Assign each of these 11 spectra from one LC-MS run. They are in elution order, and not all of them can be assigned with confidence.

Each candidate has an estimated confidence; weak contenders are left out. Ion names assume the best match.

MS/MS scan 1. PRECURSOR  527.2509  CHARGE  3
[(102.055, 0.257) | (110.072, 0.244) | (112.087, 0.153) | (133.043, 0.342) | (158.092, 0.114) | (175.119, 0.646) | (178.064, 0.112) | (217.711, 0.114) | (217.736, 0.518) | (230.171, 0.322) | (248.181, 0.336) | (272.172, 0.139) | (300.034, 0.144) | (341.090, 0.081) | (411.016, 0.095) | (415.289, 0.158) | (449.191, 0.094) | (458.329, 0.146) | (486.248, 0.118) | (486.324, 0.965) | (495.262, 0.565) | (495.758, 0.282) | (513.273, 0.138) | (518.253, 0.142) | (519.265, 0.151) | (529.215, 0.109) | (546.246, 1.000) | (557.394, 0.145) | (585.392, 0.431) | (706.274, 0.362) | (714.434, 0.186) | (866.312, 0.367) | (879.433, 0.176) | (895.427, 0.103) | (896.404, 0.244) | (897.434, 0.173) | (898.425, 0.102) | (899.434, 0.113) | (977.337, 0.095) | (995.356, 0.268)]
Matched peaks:
546.246,y4+
486.324,b3+
175.119,y1+
585.392,b4+
866.312,y6+
706.274,y5+
133.043,immonium C(cam)
230.171,cleaved tag
995.356,y7+
102.055,immonium E
714.434,b5+
415.289,b2+
112.087,immonium R-NH3
458.329,a3+
557.394,a4+
158.092,y1-NH3+
529.215,y4-NH3+
977.337,y7-H2O+
449.191,y3+
What it could be:
#1 K[+229.1629]GAVEC[+57.0215]C[+57.0215]PNC[+57.0215]R 0.90
#2 [+229.1629]-KGAVEC[+57.0215]C[+57.0215]PNC[+57.0215]R 0.05

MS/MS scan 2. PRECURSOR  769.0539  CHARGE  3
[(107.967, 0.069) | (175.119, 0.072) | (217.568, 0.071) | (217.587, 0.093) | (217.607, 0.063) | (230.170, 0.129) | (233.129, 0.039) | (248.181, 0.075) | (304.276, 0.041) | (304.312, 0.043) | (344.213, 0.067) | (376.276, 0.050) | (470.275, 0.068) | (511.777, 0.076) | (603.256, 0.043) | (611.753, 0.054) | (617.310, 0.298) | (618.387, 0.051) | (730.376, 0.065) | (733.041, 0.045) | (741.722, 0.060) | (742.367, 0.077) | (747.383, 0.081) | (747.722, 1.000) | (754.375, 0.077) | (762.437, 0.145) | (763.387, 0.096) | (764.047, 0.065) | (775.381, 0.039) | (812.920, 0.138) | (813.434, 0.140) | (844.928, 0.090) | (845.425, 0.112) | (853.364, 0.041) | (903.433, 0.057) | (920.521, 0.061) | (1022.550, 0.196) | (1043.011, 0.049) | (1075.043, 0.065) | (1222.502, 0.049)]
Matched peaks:
747.722,precursor-CH4SO+++
617.310,b4+
812.920,y16-CH4SO++
230.170,cleaved tag
845.425,y16++ M+1
763.387,precursor-NH3+++
844.928,y16++
747.383,a6+
175.119,y1+
470.275,y4+
344.213,b1+
920.521,y8-NH3+
903.433,b7+
775.381,b6+
What it could be:
#1 [+229.1629]-NTGN[+0.9840]GTQSSM[+15.9949]GSPLTRPTPR 0.75

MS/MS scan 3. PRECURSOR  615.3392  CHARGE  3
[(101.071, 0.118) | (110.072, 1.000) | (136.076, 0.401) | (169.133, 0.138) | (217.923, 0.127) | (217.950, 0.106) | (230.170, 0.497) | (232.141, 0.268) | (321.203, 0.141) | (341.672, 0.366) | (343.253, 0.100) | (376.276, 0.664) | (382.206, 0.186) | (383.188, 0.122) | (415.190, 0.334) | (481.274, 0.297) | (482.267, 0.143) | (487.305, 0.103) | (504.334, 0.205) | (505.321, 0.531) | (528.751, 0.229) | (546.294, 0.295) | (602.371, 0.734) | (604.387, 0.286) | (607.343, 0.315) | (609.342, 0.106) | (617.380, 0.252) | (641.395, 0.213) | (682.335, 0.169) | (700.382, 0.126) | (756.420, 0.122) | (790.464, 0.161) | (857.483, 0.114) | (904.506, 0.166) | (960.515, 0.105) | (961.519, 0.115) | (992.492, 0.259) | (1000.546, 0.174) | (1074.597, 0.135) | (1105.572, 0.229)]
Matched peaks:
110.072,immonium H
602.371,y3+
376.276,y1+
505.321,y2+
230.170,cleaved tag
136.076,immonium Y
992.492,b7+
1105.572,b8+
700.382,b5+
101.071,immonium Q
487.305,y2-H2O+
343.253,b1+
What it could be:
#1 [+229.1629]-LGGQN[+0.9840]YELHPEK[+229.1629] 0.85
#2 [+229.1629]-LGGQ[+0.9840]NYELHPEK[+229.1629] 0.15

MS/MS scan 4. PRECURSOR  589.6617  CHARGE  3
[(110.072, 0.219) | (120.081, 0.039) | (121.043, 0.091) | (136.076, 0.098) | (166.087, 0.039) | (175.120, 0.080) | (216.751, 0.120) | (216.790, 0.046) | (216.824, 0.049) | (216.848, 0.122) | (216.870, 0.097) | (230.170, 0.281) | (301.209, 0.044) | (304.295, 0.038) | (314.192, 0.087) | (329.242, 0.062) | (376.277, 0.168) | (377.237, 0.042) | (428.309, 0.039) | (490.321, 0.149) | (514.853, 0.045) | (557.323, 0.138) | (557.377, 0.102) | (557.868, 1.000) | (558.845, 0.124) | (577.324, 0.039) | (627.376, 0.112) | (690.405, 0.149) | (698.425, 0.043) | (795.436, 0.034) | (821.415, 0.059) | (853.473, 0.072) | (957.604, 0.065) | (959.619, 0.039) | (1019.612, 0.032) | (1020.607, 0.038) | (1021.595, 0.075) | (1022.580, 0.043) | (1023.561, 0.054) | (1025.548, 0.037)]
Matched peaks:
230.170,cleaved tag
110.072,immonium H
376.277,y1+
690.405,b4+
490.321,y2+
627.376,y3+
136.076,immonium Y
314.192,y3++
853.473,b5+
329.242,b1+
698.425,y4+
428.309,b2+
120.081,immonium F
What it could be:
#1 [+229.1629]-VVFDYNTAHNK[+229.1629] as its M+1 isotope 0.99

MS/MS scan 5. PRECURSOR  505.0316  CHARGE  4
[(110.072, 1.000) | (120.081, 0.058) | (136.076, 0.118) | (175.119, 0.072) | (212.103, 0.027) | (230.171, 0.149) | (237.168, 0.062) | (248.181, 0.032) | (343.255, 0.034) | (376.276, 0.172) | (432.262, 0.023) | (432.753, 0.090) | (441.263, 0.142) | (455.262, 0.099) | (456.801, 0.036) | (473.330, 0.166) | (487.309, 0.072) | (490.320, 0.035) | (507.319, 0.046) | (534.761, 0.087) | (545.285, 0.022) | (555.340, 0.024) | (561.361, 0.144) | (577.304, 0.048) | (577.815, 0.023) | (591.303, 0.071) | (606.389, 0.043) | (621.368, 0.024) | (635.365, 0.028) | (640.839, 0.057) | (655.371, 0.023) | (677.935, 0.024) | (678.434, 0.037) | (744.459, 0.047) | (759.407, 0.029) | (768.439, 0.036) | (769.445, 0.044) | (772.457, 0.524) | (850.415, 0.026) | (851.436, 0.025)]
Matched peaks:
110.072,immonium H
376.276,y1+
473.330,y2+
230.171,cleaved tag
136.076,immonium Y
534.761,b8++
591.303,b9++
237.168,y2++
640.839,b10++
759.407,b5+
What it could be:
#1 [+229.1629]-AEDITHN[+0.9840]GIVYTPK[+229.1629] 0.95

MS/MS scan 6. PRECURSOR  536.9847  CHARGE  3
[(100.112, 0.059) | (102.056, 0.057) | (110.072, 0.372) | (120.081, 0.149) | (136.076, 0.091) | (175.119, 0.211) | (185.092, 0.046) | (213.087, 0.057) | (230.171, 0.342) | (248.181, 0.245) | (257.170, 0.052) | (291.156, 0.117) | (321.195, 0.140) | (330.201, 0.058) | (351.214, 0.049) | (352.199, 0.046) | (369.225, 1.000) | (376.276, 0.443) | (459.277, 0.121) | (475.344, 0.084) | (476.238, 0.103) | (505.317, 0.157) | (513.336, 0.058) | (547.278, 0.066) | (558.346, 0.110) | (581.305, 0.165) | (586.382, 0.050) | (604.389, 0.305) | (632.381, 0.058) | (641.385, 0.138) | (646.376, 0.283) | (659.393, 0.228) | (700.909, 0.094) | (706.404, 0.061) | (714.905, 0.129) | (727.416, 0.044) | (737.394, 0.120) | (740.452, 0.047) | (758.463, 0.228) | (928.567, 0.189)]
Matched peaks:
369.225,y3+
230.171,cleaved tag
758.463,b5+
659.393,b4+
175.119,y1+
928.567,b7+
581.305,y5+
641.385,b4-H2O+
459.277,b2+
737.394,y7+
291.156,y5++
558.346,b3+
213.087,internal-PD
351.214,y3-H2O+
740.452,b5-H2O+
352.199,y3-NH3+
185.092,internal-PD-CO
What it could be:
#1 [+229.1629]-TQVTVLGVPDPPR as its M+1 isotope 0.99

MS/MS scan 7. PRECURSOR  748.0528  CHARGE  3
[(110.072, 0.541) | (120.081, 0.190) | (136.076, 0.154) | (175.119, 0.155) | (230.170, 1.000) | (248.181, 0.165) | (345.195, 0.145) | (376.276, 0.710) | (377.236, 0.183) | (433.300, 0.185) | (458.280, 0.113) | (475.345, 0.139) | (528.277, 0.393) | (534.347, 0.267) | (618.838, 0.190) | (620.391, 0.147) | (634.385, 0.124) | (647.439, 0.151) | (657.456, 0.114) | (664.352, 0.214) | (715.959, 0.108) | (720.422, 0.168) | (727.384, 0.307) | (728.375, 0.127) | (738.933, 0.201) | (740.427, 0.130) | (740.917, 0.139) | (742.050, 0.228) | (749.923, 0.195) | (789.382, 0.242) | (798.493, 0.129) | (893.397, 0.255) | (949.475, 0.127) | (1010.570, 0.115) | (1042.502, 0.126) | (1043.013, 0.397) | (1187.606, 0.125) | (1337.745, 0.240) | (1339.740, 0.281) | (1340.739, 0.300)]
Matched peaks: none
What it could be: unidentified

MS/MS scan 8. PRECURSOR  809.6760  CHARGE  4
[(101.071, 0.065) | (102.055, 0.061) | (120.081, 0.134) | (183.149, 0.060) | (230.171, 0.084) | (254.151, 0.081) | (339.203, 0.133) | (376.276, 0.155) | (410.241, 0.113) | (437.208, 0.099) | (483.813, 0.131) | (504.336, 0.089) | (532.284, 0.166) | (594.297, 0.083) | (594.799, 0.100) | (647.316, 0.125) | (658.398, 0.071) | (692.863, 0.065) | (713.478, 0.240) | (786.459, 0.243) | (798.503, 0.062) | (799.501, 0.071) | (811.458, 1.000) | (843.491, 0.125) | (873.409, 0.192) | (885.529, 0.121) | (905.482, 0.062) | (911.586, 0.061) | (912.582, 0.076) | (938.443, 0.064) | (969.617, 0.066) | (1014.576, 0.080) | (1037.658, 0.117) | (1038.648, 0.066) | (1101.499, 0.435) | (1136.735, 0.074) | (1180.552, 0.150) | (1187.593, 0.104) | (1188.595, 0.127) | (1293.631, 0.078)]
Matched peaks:
1101.499,y10+
786.459,b5+
873.409,y8+
532.284,y5+
339.203,internal-PLQ
647.316,y6+
885.529,b6+
410.241,internal-PLQA
437.208,y8++
230.171,cleaved tag
1014.576,b7+
658.398,b4+
101.071,immonium Q
102.055,immonium E
What it could be:
#1 [+229.1629]-VLSEQVEGETTPLPLQALPMPEN[+0.9840]GAQTR 0.90

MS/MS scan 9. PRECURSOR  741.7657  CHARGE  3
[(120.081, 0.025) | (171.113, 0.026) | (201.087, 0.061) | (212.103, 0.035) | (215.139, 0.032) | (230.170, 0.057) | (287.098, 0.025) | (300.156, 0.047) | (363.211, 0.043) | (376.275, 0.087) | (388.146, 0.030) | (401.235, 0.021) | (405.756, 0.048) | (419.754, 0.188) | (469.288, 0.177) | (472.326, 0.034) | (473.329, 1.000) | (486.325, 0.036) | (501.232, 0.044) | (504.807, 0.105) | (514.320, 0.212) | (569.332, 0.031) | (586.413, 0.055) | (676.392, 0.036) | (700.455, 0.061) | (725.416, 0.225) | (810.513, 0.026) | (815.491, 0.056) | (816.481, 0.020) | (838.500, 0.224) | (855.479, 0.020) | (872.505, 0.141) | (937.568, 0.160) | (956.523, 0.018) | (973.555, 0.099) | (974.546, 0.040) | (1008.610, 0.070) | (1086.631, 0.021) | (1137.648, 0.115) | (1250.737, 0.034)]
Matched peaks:
838.500,b7+
937.568,b8+
1137.648,b10+
1008.610,b9+
230.170,cleaved tag
1250.737,b11+
855.479,y8-H2O+
What it could be:
#1 [+229.1629]-GQPLAAAVAELPVLDASGRR as its M+3 isotope 0.90

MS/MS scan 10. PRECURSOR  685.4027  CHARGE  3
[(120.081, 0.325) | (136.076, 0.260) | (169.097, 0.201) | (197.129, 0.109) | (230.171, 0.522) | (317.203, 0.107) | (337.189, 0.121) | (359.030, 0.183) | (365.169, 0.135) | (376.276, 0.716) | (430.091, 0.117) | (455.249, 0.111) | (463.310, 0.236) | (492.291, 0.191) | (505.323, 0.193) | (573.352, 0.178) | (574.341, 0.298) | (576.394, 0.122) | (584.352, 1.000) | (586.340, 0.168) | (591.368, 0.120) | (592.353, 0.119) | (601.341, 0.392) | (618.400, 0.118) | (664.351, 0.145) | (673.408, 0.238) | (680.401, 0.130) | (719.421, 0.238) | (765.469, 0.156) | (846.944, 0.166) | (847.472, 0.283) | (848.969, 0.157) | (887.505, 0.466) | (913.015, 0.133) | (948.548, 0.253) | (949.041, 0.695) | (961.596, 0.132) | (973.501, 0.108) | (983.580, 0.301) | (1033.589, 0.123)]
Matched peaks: none
What it could be: not identified

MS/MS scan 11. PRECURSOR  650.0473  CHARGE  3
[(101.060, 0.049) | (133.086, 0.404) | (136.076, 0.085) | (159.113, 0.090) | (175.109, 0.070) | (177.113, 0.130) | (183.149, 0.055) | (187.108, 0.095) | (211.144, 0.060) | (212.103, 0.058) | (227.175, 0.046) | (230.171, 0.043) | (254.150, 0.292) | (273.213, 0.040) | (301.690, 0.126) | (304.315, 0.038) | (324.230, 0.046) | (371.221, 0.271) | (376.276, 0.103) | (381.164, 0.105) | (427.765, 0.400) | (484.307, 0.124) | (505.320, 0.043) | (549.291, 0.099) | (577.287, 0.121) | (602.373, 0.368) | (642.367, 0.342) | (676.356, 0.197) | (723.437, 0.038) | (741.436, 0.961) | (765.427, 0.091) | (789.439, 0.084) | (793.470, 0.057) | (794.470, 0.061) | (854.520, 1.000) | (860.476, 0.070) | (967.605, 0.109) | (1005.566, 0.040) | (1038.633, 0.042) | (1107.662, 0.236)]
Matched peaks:
602.373,y3+
676.356,b4+
301.690,y3++
577.287,b3+
381.164,b1+
376.276,y1+
549.291,a3+
136.076,immonium Y
789.439,b5+
860.476,b6+
324.230,internal-PLL
230.171,cleaved tag
505.320,y2+
What it could be:
#1 [+229.1629]-C[+47.9847]PVVLAPLLYPEK[+229.1629] 0.90

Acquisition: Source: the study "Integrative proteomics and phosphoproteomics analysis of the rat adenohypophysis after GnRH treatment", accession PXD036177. Derived from Rattus norvegicus. Recorded for this sample: material: adenohypophysis; multiplexed conditions: negative control and GnRH (gonadorelin) treated. The digest was prepared with trypsin. Data were collected with HCD fragmentation on Q Exactive HF.